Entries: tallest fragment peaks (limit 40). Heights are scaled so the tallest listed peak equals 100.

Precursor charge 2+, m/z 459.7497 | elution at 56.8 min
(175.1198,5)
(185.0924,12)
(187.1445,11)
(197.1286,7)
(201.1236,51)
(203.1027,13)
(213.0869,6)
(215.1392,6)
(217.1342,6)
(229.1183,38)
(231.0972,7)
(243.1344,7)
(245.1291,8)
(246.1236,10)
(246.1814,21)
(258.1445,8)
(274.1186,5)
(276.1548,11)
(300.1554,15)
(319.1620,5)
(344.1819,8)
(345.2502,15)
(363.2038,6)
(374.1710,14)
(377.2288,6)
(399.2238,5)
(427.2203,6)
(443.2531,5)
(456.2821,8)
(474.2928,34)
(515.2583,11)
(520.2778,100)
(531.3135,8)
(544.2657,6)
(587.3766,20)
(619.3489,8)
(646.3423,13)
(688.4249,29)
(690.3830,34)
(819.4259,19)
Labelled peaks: y_2 276.1548; y_4 520.2778; y_5 619.3489; b_2 243.1344; b_3 300.1554; b_4 399.2238; y_2-18 258.1445; a_2 215.1392; int PFE 374.1710
Hits: {"ELGVPFEK": "98%"}
Modified residues: none
Calculated mass: 917.4858 Da
Explained intensity: 29%
Bond coverage: 4 of 7
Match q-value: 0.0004
From protein: 7-cyano-7-deazaguanine synthase (queC, O67003)
Position in protein: 182-189
Protein's organism: Aquifex aeolicus
Observed mass: 917.485 Da
Residues the ladder does not order: E1-L2, P5-F6, E7-K8

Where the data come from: Source organism: Aquifex aeolicus. Recorded for this sample: strain: VF5; material: cells; medium: SME mineral medium with thiosulfate under H2/CO2; time: late exponential phase; extract: total protein extract (5% SDS), S-Trap digestion. Enzymatic digestion was performed using trypsin. Precursors were fragmented using HCD; instrument: Q Exactive.